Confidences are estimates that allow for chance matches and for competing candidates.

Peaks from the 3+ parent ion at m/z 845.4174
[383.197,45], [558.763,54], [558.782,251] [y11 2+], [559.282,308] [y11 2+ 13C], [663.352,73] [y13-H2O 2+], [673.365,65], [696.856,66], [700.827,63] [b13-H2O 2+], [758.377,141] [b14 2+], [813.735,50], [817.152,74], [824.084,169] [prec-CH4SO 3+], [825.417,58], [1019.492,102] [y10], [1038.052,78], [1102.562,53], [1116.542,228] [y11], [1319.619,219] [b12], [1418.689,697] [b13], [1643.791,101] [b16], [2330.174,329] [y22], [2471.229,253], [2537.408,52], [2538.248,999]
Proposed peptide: GM[+15.9949]EESGLIDKDKVPGAQTSEDLAK
Confidence: 0.60
Could also be: none
Measured neutral mass: 2533.230 Da

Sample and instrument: Digestion of the proteins employed trypsin. Acquisition was done on timsTOF HT.